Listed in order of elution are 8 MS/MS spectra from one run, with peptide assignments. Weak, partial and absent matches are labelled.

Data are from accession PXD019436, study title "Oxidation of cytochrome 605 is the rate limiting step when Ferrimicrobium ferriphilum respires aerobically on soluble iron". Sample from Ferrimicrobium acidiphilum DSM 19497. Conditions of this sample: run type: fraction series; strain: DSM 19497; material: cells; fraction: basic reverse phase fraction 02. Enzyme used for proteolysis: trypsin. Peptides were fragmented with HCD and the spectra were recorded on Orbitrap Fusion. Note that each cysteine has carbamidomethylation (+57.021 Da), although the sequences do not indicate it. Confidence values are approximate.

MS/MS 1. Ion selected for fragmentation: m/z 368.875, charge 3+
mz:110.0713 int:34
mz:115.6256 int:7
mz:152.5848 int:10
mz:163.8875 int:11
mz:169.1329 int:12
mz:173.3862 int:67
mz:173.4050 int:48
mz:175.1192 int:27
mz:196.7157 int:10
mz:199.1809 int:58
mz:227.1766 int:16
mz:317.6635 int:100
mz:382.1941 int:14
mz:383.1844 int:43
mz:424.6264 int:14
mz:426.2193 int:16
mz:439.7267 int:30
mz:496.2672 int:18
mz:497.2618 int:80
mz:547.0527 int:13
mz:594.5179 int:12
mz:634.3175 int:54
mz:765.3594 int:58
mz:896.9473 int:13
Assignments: 317.6635: y_5++ | 497.2618: y_4 | 199.1809: a_2 | 765.3594: y_6 | 634.3175: y_5 | 383.1844: y_6++ | 110.0713: imm(H) | 439.7267: y_7++ | 175.1192: y_1 | 496.2672: y_8++ | 426.2193: y_3 | 227.1766: b_2 | 382.1941: internal LMH
Likeliest peptide: ILLMHANHR (near certain)

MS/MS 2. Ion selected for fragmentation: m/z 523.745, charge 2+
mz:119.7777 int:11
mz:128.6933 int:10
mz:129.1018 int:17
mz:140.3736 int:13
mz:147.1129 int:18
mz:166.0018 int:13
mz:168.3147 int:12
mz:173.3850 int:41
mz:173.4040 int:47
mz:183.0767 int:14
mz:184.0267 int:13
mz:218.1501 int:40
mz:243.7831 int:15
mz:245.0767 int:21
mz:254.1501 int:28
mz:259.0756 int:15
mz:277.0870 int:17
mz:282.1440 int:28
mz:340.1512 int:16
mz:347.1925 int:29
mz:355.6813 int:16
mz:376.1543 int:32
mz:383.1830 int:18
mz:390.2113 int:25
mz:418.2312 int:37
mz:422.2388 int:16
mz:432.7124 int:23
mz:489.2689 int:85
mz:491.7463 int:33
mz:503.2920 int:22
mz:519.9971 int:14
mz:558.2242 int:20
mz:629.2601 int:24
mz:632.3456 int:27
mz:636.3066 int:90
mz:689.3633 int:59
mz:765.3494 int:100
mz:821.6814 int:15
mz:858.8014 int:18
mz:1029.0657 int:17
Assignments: 765.3494: y_7 | 636.3066: y_6 | 489.2689: y_5 | 218.1501: y_2 | 418.2312: y_4 | 491.7463: parent-CH4SO++ | 376.1543: internal VEM(+15.99) | 347.1925: y_3 | 254.1501: a_3 | 282.1440: b_3 | 629.2601: b_6 | 432.7124: y_8++ | 558.2242: b_5 | 383.1830: y_7++ | 147.1129: y_1 | 277.0870: internal EM(+15.99) | 129.1018: y_1-H2O | 259.0756: internal EM(+15.99)-H2O | 183.0767: b_2
Likeliest peptide: (-17.03)-QAVEM(+15.99)AAEAK (near certain)

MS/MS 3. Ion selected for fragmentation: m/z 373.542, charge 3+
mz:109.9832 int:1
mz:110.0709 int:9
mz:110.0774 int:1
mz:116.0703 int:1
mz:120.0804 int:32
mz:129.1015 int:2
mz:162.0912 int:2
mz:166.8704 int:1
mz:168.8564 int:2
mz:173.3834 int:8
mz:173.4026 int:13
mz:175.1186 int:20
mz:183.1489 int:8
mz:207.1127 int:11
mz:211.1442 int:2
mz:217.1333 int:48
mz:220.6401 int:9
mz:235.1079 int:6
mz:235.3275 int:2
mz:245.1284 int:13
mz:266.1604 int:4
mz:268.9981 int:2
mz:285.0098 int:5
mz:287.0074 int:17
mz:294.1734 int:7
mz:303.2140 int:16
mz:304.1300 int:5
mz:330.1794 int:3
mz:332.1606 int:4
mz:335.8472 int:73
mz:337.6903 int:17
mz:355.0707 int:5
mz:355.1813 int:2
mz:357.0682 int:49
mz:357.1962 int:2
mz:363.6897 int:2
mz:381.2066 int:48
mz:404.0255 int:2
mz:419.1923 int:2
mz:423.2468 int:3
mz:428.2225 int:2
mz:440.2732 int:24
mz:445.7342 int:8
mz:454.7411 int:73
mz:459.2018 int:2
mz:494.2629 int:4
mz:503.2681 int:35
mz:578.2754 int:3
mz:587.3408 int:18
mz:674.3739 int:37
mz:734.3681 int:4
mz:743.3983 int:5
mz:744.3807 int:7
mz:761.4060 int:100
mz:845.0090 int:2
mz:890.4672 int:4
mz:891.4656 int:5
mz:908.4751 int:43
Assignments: 761.4060: y_6 | 335.8472: y_8+++ | 454.7411: y_7++ | 217.1333: internal PF-CO | 381.2066: y_6++ | 908.4751: y_7 | 674.3739: y_5 | 503.2681: y_8++ | 120.0804: imm(F) | 440.2732: y_3 | 175.1186: y_1 | 587.3408: y_4 | 337.6903: y_5++ | 303.2140: y_2 | 245.1284: internal PF | 207.1127: internal FS-CO | 220.6401: y_3++ | 110.0709: imm(H) | 445.7342: y_7-H2O++ | 183.1489: a_2 | 744.3807: y_6-NH3 | 294.1734: y_4++ | 235.1079: internal FS | 743.3983: y_6-H2O | 494.2629: y_8-H2O++ | 266.1604: internal HK | 332.1606: internal PFS | 890.4672: y_7-H2O | 423.2468: y_3-NH3 | 211.1442: b_2 | 459.2018: internal SSFH | 419.1923: internal PFSS
Likeliest peptide: LPFSSFHKR (near certain)

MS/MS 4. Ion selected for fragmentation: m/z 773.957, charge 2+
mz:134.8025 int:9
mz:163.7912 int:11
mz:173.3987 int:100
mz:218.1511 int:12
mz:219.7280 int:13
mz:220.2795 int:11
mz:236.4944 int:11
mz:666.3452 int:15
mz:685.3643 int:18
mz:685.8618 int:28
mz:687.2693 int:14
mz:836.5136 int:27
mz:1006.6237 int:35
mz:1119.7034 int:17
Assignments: 1006.6237: y_10 | 836.5136: y_8 | 1119.7034: y_11
Likeliest peptide: AVEQIAVAAHLGVIR (toss-up)

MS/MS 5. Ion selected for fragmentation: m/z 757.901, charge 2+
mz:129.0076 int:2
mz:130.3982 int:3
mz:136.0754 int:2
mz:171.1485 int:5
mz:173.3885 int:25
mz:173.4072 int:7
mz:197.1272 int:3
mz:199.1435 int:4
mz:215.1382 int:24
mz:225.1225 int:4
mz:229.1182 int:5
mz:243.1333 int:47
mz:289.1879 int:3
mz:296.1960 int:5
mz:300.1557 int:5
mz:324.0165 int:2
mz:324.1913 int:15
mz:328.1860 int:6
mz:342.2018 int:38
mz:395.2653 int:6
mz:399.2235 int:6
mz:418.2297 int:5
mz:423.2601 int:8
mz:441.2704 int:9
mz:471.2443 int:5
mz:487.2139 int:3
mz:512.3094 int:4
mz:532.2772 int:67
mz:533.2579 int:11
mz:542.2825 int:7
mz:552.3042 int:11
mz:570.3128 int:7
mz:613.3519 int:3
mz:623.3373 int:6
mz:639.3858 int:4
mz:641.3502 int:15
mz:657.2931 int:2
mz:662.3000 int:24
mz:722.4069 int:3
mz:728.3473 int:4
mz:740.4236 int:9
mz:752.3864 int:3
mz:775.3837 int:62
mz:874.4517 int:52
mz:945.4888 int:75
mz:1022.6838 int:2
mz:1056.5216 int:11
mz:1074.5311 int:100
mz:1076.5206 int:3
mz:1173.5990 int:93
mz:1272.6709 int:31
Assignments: 1074.5311: y_10 | 1173.5990: y_11 | 945.4888: y_9 | 775.3837: y_7 | 874.4517: y_8 | 243.1333: b_2 | 342.2018: b_3 | 1272.6709: y_12 | 215.1382: a_2 | 662.3000: y_6 | 324.1913: b_3-H2O | 641.3502: b_6 | 533.2579: y_5 | 552.3042: b_5-H2O | 1056.5216: y_10-H2O | 441.2704: b_4 | 740.4236: b_7 | 423.2601: b_4-H2O | 570.3128: b_5 | 399.2235: internal VVEA | 623.3373: b_6-H2O | 328.1860: internal VVE | 229.1182: internal VE | 300.1557: internal VEA | 418.2297: y_4 | 171.1485: internal VV-CO | 199.1435: internal VV | 225.1225: b_2-H2O | 722.4069: b_7-H2O | 613.3519: a_6 | 289.1879: y_3
Likeliest peptide: ELVVEAVIEDEAAK (near certain)

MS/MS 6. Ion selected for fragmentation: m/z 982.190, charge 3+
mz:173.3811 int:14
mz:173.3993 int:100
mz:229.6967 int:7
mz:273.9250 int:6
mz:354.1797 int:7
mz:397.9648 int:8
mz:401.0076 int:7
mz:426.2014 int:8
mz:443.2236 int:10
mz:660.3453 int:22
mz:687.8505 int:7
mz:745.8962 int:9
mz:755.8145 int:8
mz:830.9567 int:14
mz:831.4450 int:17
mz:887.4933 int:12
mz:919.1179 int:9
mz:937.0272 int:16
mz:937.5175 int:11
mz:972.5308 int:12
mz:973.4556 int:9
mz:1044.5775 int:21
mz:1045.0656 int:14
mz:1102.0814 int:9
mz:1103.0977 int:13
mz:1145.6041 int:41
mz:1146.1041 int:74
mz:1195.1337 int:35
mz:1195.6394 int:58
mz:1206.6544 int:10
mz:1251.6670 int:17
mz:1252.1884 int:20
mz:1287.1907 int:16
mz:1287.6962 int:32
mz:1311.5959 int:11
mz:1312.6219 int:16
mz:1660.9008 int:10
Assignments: 1146.1041: y_24++ 13C | 1195.6394: y_25++ 13C | 1145.6041: y_24++ | 1195.1337: y_25++ | 1287.6962: y_27++ 13C | 660.3453: y_6 | 1044.5775: y_22++ | 1251.6670: y_26++ | 937.0272: y_19++ | 1287.1907: y_27++ | 830.9567: y_17++ | 972.5308: y_20++ | 887.4933: y_18++ | 443.2236: b_5 | 1206.6544: y_12 | 1660.9008: y_17 | 1102.0814: y_23++ | 745.8962: y_15++ | 426.2014: b_5-NH3 | 354.1797: b_4-H2O
Likeliest peptide: ANSVAIVSDGSAVLGLGNIGPHAAIPVMEGK (very likely)

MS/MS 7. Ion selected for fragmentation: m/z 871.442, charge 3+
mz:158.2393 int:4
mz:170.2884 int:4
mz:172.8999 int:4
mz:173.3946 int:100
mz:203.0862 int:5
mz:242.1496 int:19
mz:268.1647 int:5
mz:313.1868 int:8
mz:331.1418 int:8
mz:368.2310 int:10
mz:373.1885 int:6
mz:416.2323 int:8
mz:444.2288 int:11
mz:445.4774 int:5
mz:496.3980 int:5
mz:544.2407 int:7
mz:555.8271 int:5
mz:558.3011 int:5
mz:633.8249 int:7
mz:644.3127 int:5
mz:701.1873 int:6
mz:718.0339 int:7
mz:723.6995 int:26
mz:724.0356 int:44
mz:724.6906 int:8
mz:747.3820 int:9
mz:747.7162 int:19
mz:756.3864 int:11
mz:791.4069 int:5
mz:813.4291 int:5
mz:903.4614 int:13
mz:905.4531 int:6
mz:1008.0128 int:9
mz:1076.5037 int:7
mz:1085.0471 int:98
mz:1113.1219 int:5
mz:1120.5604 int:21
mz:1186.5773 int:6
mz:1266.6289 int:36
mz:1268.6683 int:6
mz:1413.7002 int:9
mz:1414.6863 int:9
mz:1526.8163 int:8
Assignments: 1085.0471: y_20++ | 1266.6289: y_12 | 1120.5604: y_21++ | 242.1496: b_3 | 444.2288: b_5 | 1008.0128: y_18++ | 1413.7002: y_13 | 416.2323: a_5 | 544.2407: internal PGPYE | 633.8249: y_12++ | 373.1885: b_4 | 268.1647: internal PGL | 813.4291: y_15++
Likeliest peptide: GIAMAPGPYEVLFPGLAHTVDDVDK (very likely)

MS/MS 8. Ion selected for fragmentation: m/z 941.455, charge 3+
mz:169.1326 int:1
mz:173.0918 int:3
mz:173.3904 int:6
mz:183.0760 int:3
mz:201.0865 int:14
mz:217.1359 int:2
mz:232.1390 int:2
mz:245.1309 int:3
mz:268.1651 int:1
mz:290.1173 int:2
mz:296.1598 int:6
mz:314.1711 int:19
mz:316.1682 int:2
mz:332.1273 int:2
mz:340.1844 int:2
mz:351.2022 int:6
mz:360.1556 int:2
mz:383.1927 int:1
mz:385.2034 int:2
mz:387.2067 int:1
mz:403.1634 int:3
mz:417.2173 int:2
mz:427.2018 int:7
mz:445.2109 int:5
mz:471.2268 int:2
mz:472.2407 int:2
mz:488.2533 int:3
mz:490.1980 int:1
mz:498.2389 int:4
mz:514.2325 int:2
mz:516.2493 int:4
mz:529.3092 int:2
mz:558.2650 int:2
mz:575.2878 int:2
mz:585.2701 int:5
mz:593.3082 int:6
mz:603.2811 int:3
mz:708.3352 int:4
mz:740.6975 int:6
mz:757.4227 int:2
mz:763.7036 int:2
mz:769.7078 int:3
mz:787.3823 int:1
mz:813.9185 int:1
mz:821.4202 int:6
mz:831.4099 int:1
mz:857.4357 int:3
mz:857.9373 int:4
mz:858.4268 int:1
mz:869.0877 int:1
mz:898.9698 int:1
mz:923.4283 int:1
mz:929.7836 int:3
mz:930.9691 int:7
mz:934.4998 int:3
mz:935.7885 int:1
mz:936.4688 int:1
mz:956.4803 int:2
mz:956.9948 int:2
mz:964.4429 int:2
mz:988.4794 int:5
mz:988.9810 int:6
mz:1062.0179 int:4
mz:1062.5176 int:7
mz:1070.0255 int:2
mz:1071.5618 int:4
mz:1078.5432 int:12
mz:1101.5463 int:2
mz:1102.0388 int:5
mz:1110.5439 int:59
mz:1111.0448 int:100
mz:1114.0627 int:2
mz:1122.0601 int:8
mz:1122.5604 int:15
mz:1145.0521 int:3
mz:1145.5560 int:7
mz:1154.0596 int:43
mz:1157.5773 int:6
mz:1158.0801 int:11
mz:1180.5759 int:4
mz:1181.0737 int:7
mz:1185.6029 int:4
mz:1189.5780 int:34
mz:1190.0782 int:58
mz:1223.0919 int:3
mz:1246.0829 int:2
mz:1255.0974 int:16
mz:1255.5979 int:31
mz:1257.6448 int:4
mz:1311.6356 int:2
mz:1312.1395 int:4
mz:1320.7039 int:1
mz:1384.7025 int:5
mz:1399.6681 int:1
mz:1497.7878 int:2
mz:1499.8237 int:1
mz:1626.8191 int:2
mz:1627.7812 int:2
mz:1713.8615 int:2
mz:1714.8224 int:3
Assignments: 1111.0448: y_19++ 13C | 1110.5439: y_19++ | 1190.0782: y_21++ 13C | 1154.0596: y_20++ | 1189.5780: y_21++ | 1255.5979: y_22++ 13C | 314.1711: b_3 | 1255.0974: y_22++ | 1122.5604: y_20-CH4SO++ 13C | 201.0865: b_2 | 1078.5432: y_19-CH4SO++ | 1158.0801: y_21-CH4SO++ 13C | 1122.0601: y_20-CH4SO++ | 1181.0737: y_21-NH3++ | 427.2018: b_4-H2O | 1062.5176: y_18++ 13C | 1145.5560: y_20-H2O++ 13C | 930.9691: y_16++ | 988.9810: y_17++ 13C | 1157.5773: y_21-CH4SO++ | 593.3082: y_5 | 296.1598: b_3-H2O | 821.4202: y_7 | 1102.0388: y_19-NH3++ | 1384.7025: y_12 | 585.2701: b_6-H2O | 988.4794: y_17++ | 445.2109: b_4 | 516.2493: b_5 | 857.9373: y_15++ 13C | 1062.0179: y_18++ | 1312.1395: y_23++ 13C | 1185.6029: y_10 | 498.2389: b_5-H2O | 1071.5618: y_9 | 1180.5759: y_21-H2O++ | 708.3352: y_6 | 603.2811: b_6 | 857.4357: y_15++ | 1145.0521: y_20-H2O++ | 183.0760: b_2-H2O | 173.0918: a_2 | 1223.0919: y_22-CH4SO++ | 934.4998: y_8 | 488.2533: a_5 | 245.1309: internal LM | 217.1359: internal LM-CO | 316.1682: internal ALM | 1497.7878: y_13 | 1311.6356: y_23++ | 1246.0829: y_22-H2O++ | 360.1556: internal PFD | 529.3092: y_5-CH4SO | 232.1390: y_2 | 956.4803: y_17-CH4SO++ | 575.2878: a_6 | 1101.5463: y_19-H2O++ | 1713.8615: y_15 | 417.2173: a_4 | 1626.8191: y_14 | 757.4227: y_7-CH4SO | 290.1173: internal MAS | 387.2067: internal ALMA | 935.7885: parent-NH3+++ | 898.9698: y_16-CH4SO++ | 813.9185: y_14++ | 1320.7039: y_12-CH4SO
Likeliest peptide: EALMASPFDFSELQANHILDM(+15.99)TLGR (near certain)